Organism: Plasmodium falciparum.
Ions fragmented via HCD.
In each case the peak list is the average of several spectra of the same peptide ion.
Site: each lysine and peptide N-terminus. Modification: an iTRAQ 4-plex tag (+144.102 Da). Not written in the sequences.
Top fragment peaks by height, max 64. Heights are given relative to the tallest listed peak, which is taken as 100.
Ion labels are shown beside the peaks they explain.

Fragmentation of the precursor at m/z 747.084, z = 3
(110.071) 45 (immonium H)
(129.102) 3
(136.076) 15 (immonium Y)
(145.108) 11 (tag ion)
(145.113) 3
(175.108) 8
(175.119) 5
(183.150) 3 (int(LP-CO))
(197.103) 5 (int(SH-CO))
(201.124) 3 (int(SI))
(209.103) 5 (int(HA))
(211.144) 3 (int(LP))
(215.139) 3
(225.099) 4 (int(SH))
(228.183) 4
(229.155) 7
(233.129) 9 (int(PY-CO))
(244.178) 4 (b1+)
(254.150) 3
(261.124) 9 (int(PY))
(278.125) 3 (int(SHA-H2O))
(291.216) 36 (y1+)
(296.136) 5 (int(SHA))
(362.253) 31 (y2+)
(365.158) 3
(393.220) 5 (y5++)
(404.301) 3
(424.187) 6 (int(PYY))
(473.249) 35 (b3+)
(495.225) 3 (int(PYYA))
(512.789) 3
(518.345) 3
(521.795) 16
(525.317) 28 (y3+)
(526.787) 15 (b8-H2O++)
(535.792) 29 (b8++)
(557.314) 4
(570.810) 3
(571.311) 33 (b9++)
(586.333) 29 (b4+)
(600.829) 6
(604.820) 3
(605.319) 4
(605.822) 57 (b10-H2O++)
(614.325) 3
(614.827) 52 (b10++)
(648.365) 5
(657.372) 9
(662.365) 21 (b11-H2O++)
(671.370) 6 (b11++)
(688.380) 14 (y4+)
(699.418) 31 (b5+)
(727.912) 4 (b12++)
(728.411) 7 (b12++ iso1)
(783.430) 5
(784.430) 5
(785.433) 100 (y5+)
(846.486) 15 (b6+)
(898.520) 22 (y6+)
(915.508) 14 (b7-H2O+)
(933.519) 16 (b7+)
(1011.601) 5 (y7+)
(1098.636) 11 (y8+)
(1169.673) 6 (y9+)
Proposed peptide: VNDILFSHASILPYYAK
Chance of being right: 99%
Runners-up: -
Elemental formula: C101[13C]6H163N23[15N]2O27; Calculated mass: 2238.2292 Da; Matched intensity: 87%; Bonds covered: 15 of 16; Order not fixed by the main ion series: N2-D3